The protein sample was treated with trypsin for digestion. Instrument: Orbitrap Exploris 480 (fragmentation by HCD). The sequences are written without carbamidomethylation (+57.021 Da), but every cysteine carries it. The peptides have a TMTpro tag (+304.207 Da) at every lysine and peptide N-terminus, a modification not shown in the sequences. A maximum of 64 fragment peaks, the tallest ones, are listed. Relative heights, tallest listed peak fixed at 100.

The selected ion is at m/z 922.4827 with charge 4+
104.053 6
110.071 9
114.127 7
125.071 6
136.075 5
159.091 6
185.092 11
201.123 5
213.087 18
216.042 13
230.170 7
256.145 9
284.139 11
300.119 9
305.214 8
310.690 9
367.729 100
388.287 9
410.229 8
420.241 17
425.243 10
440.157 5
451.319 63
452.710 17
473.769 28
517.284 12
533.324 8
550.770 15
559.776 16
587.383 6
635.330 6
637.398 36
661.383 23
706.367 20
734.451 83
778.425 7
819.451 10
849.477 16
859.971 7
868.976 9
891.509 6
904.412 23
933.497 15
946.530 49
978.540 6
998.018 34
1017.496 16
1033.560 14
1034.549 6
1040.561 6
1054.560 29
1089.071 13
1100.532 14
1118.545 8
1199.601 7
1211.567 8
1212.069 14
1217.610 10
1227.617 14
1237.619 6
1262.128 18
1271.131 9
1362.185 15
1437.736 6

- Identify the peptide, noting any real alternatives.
  DLQY(+79.97)ITVSKEELSSGDSLSPDPWK
Confidence: 99%

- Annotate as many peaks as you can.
  - Y immonium, 136.075
- W immonium, 159.091
- internal SP, 185.092
- internal TV, 201.123
- internal PD, 213.087
- Y(ph) immonium, 216.042
- internal PW-28, 256.145
- internal PW, 284.139
- internal SPD, 300.119
- tag ion, 305.214
- y2-17^2, 310.690
- y3^2, 367.729
- b1, 420.241
- y4^2, 425.243
- y1, 451.319
- y5^2, 473.769
- y6^2, 517.284
- b2, 533.324
- y2, 637.398
- b3, 661.383
- y3, 734.451
- internal SKEE, 778.425
- y4, 849.477
- b9-18^2, 859.971
- b9^2, 868.976
- b4, 904.412
- b10^2, 933.497
- y5, 946.530
- b11^2, 998.018
- b5, 1017.496
- y6, 1033.560
- b12^2, 1054.560
- b13-18^2, 1089.071
- b6-18, 1100.532
- b6, 1118.545
- b7-18, 1199.601
- b7, 1217.610
- b16^2, 1227.617
- b17-18^2, 1262.128
- b17^2, 1271.131
- b19-18^2, 1362.185